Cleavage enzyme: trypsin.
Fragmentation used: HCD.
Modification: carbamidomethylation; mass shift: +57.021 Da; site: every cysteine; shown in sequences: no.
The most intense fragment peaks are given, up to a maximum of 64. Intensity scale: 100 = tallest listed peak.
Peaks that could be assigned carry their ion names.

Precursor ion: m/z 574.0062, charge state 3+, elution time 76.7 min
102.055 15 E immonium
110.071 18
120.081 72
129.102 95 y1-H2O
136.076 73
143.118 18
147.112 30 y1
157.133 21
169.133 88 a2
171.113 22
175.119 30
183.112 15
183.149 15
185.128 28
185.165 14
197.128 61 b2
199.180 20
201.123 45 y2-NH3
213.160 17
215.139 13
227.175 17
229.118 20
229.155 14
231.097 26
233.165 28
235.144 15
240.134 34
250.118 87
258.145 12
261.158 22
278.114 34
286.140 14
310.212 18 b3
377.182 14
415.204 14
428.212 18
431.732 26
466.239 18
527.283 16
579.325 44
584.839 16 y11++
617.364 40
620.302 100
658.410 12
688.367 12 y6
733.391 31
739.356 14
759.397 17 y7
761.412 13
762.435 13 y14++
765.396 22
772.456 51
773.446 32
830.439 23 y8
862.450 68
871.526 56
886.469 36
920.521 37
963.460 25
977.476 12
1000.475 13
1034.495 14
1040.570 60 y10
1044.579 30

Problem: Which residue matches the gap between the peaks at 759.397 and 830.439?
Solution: A residue mass of 71.037, that of alanine (A), matches the observed gap of 71.042.

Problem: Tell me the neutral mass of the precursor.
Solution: By the relation M = (m/z − 1.00728) × 3, M is 1718.997 Da.

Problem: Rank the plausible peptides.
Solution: PVILEKPIAANLDQAK, probability 99%

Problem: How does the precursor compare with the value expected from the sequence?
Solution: m/z (calc) = 574.0050; error = +2.1 ppm.

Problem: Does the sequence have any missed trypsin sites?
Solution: No, none.

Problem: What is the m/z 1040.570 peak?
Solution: The peak at m/z 1040.570 belongs to y10, i.e. the last 10 residues (PIAANLDQAK), charge 1+.

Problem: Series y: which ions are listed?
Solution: y1, y6, y7, y8, y10, y11 and y14.